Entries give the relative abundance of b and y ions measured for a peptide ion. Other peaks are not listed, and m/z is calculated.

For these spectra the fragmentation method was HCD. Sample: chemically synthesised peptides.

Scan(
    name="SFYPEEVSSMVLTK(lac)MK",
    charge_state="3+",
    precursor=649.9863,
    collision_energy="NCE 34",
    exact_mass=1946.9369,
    msms=[(1453.728, 50, "y12"), (1324.685, 91, "y11"), (1195.642, 67, "y10"), (1157.482, 14, "b10"), (1096.574, 301, "y9"), (1026.442, 33, "b9"), (1009.542, 177, "y8"), (939.409, 18, "b8"), (922.510, 173, "y7"), (857.426, 13, "y14^2+"), (852.377, 76, "b7"), (791.470, 608, "y6"), (775.894, 19, "y13^2+"), (753.309, 166, "b6"), (692.401, 999, "y5"), (624.266, 29, "b5"), (579.317, 858, "y4"), (495.224, 15, "b4"), (478.269, 454, "y3"), (398.171, 81, "b3"), (346.704, 19, "y5^2+"), (278.153, 256, "y2"), (235.108, 420, "b2"), (147.113, 93, "y1")]
)

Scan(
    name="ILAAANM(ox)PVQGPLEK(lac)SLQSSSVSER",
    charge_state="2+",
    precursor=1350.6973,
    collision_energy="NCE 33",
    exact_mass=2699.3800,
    msms=[(1803.908, 174, "y16"), (1675.850, 999, "y15"), (1618.828, 487, "y14"), (1292.703, 180, "b13"), (1279.649, 480, "y11"), (1079.533, 599, "y10"), (992.501, 273, "y9"), (879.417, 344, "y8"), (751.358, 705, "y7"), (664.326, 257, "y6"), (577.294, 344, "y5"), (554.330, 155, "b6"), (440.287, 138, "b5"), (391.194, 306, "y3"), (298.213, 227, "b3"), (227.175, 188, "b2"), (175.119, 384, "y1")]
)

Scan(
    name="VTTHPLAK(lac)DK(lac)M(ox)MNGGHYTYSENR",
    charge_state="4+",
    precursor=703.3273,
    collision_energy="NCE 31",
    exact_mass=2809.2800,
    msms=[(1235.663, 30, "b10"), (1186.536, 17, "y19^2+"), (1183.513, 309, "y10"), (1126.491, 53, "y9"), (1069.470, 127, "y8"), (1035.547, 460, "b9"), (932.411, 772, "y7"), (920.520, 269, "b8"), (769.358, 999, "b19^3+"), (769.348, 999, "y6"), (757.373, 7, "b12^2+"), (720.404, 477, "b7"), (691.853, 123, "b11^2+"), (668.300, 591, "y5"), (649.367, 215, "b6"), (626.966, 60, "b16^3+"), (618.335, 313, "b10^2+"), (592.260, 696, "y10^2+"), (563.749, 119, "y9^2+"), (543.265, 12, "b13^3+"), (536.283, 114, "b5"), (535.239, 256, "y8^2+"), (518.277, 81, "b9^2+"), (505.237, 751, "y4"), (466.709, 34, "y7^2+"), (460.764, 36, "b8^2+"), (439.230, 480, "b4"), (433.190, 15, "y11^3+"), (418.204, 149, "y3"), (360.706, 8, "b7^2+"), (325.187, 42, "b6^2+"), (289.162, 451, "y2"), (201.123, 235, "b2"), (175.119, 441, "y1")]
)

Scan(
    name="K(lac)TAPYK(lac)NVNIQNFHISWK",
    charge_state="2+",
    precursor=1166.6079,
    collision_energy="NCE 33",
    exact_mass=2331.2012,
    msms=[(1960.008, 258, "y15"), (1699.891, 176, "y13"), (1499.775, 604, "y12"), (1385.732, 362, "y11"), (1286.664, 683, "y10"), (1172.621, 390, "y9"), (1059.537, 377, "y8"), (931.478, 317, "y7"), (817.436, 253, "y6"), (670.367, 583, "y5"), (633.324, 169, "b5"), (533.308, 373, "y4"), (420.224, 999, "y3"), (373.208, 678, "b3"), (333.192, 229, "y2"), (302.171, 294, "b2"), (147.113, 293, "y1")]
)

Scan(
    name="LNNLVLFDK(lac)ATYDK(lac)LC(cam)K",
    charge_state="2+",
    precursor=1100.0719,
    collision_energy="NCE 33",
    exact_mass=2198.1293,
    msms=[(667.414, 31, "b6"), (554.330, 72, "b5"), (455.261, 237, "b4"), (342.177, 896, "b3"), (228.134, 999, "b2"), (147.113, 69, "y1")]
)

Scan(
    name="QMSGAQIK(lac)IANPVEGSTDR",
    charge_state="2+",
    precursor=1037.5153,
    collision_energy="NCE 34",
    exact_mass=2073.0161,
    msms=[(1599.834, 35, "y14"), (1471.775, 225, "y13"), (1358.691, 800, "y12"), (1158.575, 807, "y11"), (1045.491, 999, "y10"), (974.454, 626, "y9"), (860.411, 871, "y8"), (763.358, 34, "y7"), (664.290, 188, "y6"), (535.247, 398, "y5"), (478.226, 34, "y4"), (475.197, 150, "b5"), (391.194, 62, "y3"), (290.146, 32, "y2"), (175.119, 257, "y1")]
)

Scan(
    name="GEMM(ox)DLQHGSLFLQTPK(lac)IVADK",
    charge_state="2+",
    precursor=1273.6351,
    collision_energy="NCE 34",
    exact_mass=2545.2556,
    msms=[(1725.953, 106, "y15"), (1704.772, 108, "b15"), (1603.724, 128, "b14"), (1588.895, 219, "y14"), (1531.873, 81, "y13"), (1475.666, 98, "b13"), (1362.582, 131, "b12"), (1331.757, 76, "y11"), (1215.513, 177, "b11"), (1184.688, 185, "y10"), (1102.429, 126, "b10"), (1071.604, 140, "y9"), (958.376, 167, "b8"), (943.546, 381, "y8"), (842.498, 999, "y7"), (693.258, 156, "b6"), (580.174, 74, "b5"), (545.329, 371, "y5"), (432.245, 706, "y4"), (333.177, 626, "y3"), (318.112, 160, "b3"), (262.140, 324, "y2"), (187.071, 57, "b2"), (147.113, 215, "y1")]
)

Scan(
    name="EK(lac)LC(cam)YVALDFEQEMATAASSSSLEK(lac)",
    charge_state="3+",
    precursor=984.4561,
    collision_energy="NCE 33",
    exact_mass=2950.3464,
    msms=[(1383.631, 147, "y13"), (1311.629, 215, "b10"), (1254.588, 215, "y12"), (1123.548, 353, "y11"), (1052.511, 913, "y10"), (1008.459, 435, "y18^2+"), (951.463, 330, "y9"), (936.450, 701, "b7"), (880.426, 602, "y8"), (865.412, 999, "b6"), (809.389, 576, "y7"), (443.250, 95, "b3"), (383.676, 99, "b5^2+"), (330.166, 344, "b2")]
)

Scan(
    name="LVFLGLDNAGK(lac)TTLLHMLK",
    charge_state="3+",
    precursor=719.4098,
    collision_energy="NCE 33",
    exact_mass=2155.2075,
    msms=[(1683.910, 70, "y15"), (1513.804, 215, "y13"), (1398.777, 165, "y12"), (1284.734, 266, "y11"), (1213.697, 852, "y10"), (1156.676, 167, "y9"), (1000.546, 28, "b10"), (972.535, 180, "y17^2+"), (956.560, 654, "y8"), (899.001, 182, "y16^2+"), (855.512, 274, "y7"), (842.459, 455, "y15^2+"), (813.948, 83, "y14^2+"), (757.406, 160, "y13^2+"), (754.464, 143, "y6"), (699.892, 107, "y12^2+"), (642.871, 73, "y11^2+"), (641.380, 221, "y5"), (607.352, 56, "y10^2+"), (530.334, 24, "b5"), (528.296, 433, "y4"), (478.784, 26, "y8^2+"), (391.237, 241, "y3"), (360.228, 386, "b3"), (260.197, 156, "y2"), (213.160, 999, "b2"), (147.113, 158, "y1")]
)

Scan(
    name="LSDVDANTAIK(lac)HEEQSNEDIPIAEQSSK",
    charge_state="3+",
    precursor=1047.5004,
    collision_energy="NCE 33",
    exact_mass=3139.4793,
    msms=[(859.452, 999, "y8"), (649.315, 289, "y6"), (578.278, 114, "y5"), (530.246, 120, "b5"), (449.235, 128, "y4"), (321.177, 177, "y3"), (316.150, 397, "b3"), (147.113, 110, "y1")]
)